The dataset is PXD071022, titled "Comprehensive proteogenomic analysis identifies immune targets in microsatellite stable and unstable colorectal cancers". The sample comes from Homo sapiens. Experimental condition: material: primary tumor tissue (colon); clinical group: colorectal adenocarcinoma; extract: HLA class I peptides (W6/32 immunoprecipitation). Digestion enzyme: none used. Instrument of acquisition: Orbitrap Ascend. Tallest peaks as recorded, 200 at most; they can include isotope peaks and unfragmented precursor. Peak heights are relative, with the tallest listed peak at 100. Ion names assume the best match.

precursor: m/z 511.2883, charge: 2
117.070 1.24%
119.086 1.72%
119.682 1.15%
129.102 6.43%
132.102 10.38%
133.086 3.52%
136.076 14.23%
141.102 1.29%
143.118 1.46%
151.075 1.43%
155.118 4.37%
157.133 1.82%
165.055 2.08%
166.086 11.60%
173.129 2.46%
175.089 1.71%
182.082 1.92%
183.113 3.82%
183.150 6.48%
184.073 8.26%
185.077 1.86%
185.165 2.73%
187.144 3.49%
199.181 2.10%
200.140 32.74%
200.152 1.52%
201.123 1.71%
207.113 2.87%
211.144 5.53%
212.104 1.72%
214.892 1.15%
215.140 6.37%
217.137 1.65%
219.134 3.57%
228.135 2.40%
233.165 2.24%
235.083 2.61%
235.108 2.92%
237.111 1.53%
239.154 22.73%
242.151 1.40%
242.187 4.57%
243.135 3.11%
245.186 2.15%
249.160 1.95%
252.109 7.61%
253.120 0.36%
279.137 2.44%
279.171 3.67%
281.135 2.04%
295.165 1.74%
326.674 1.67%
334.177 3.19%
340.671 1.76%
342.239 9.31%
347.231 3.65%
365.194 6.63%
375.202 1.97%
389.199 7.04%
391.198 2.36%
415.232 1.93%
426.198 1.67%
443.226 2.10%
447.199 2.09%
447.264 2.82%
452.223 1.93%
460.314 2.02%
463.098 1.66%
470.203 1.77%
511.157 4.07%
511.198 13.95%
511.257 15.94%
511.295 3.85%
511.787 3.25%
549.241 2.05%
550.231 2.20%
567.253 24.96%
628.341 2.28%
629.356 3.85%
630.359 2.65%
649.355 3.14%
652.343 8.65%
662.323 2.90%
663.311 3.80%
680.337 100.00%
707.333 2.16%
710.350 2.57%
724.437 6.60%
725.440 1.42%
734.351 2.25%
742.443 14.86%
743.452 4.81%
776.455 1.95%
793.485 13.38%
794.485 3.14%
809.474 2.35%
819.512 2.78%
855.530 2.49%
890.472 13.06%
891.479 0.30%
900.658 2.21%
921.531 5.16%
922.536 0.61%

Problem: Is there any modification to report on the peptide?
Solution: No, there is none to report.

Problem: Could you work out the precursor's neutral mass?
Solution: The value is 1020.562 Da, the product of (m/z − 1.00728) and 2.

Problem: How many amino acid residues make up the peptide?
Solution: It has 9 residues.

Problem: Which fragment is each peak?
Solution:
132.102,y1
235.083,b2-NH3
245.186,y2
252.109,b2
340.671,b6²⁺
342.239,y3
365.194,b3
389.199,b7²⁺
452.223,b4
549.241,b5-H2O
550.231,b5-NH3
567.253,b5
652.343,a6
662.323,b6-H2O
663.311,b6-NH3
680.337,b6
890.472,b8
891.479,b8 iso1

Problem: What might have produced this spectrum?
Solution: NHISDLPLL [99%]

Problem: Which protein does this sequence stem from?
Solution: Inhibitor of Bruton tyrosine kinase (IBTK, Q9P2D0), residues 1254 to 1262.

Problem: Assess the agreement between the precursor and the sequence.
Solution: m/z (calc) = 511.2875; error = +1.6 ppm.

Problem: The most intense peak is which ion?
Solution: The ion observed at m/z 680.337 is b6. It represents the first 6 residues (NHISDL), charge 1+.